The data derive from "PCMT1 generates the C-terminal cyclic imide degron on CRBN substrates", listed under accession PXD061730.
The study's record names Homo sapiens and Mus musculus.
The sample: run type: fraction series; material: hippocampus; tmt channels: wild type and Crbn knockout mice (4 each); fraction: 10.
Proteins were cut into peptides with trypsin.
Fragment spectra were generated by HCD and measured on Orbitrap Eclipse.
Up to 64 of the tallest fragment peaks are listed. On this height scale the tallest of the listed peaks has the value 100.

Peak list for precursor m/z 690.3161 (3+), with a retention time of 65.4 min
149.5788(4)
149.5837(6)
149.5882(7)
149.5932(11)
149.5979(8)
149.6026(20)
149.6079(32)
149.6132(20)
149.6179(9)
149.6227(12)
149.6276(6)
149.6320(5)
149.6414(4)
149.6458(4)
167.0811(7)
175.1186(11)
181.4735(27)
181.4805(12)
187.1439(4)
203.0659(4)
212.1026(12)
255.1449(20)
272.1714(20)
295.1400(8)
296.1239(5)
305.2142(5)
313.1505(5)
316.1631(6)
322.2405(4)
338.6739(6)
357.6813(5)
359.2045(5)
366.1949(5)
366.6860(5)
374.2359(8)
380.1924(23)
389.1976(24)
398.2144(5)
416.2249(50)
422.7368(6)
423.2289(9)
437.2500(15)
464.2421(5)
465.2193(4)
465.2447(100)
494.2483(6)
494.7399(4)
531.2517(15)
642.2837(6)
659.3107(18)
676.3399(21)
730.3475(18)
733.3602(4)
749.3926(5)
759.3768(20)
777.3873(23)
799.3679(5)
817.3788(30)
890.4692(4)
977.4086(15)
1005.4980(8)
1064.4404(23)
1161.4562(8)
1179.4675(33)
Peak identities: 175.1186 [y1 +R], 272.1714 [y2 +P], 359.2045 [y3 +S], 416.2249 [y4 +G], 531.2517 [y5 +D], 659.3107 [y6 +Q], 730.3475 [y7 +A], 817.3788 [y8 +S], 977.4086 [y9 +C(cam)], 1064.4404 [y10 +S], 1179.4675 [y11 +D], 465.2447 [b1 +(tmtpro)-C(cam)], 676.3399 [b3 +PN], 777.3873 [b4 +T], 890.4692 [b5 +L], 1005.4980 [b6 +D], 255.1449 [y2-NH3], 398.2144 [y4-H2O], 642.2837 [y6-NH3], 799.3679 [y8-H2O], 1161.4562 [y11-H2O], 759.3768 [b4-H2O], 437.2500 [a1], 749.3926 [a4], 203.0659 [DS internal], 212.1026 [PN internal], 295.1400 [PNT-H2O internal], 313.1505 [PNT internal], 305.2142 [cleaved tag]
Leading candidate: (tmtpro)-C(cam)PNTLDSC(cam)SAQDGSPR
Certainty: 99%
Mods: a TMTpro tag on the N-terminus, carbamidomethylation on C1 and carbamidomethylation on C8
Formula: C75[13C]7H134N24[15N]2O32S2
Theoretical neutral mass: 2067.9274 Da
Matched intensity: 61%
Bonds covered: 14 of 15
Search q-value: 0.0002
Residues whose order the peaks leave open: P2-N3